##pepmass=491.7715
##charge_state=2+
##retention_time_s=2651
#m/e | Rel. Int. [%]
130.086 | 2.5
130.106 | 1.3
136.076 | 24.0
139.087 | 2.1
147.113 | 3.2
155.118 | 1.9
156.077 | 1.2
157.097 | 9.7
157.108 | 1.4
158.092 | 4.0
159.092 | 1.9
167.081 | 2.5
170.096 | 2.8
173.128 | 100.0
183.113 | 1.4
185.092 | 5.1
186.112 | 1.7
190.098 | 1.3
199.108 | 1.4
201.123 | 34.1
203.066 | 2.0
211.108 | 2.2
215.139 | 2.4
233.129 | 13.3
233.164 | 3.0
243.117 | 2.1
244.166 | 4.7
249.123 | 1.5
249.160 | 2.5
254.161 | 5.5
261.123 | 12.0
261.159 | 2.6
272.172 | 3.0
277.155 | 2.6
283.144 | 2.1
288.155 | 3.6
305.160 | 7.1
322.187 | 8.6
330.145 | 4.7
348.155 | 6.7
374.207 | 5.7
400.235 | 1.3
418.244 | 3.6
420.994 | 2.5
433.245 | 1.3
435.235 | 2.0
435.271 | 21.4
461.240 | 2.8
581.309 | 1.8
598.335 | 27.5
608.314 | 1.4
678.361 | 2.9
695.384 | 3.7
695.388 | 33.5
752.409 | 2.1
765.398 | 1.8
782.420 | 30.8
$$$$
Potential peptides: {"SLSPYLFR": "99%"}
Molecular formula: C47H71N11O12 | Theoretical neutral mass: 981.5284 Da | Intensity explained: 86% | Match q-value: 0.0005 | Protein: Secreted phosphoprotein 24 (SPP2, F7DIX7) | Location: 53-60 | Species: Equus caballus | Order taken from the database: S1-L2, F7-R8
Identified fragments: 173.13 [a2], 201.12 [b2], 695.39 [y5], 782.42 [y6], 598.34 [y4], 136.08 [imm Y], 435.27 [y3], 233.13 [int. PY-CO], 261.12 [int. PY], 157.10 [int. SP-CO], 322.19 [y2], 305.16 [y2-NH3], 348.16 [int. SPY], 374.21 [int. PYL], 185.09 [int. SP], 330.15 [int. SPY-H2O], 158.09 [y1-NH3], 418.24 [y3-NH3], 288.16 [b3], 233.16 [int. LF-CO], 678.36 [y5-NH3], 461.24 [int. LSPY], 277.16 [int. YL], 261.16 [int. LF], 249.16 [int. YL-CO], 167.08 [int. SP-H2O], 765.40 [y6-NH3], 581.31 [y4-NH3], 157.11 [y1-H2O], 183.11 [b2-H2O]

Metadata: Species sampled: Equus caballus. Recorded for this sample: material: synovial fluid; health: osteochondrosis; extract: ProteoMiner low-abundance protein enrichment, on-bead tryptic digest. The proteins had been digested by trypsin. Spectra were acquired on Q Exactive.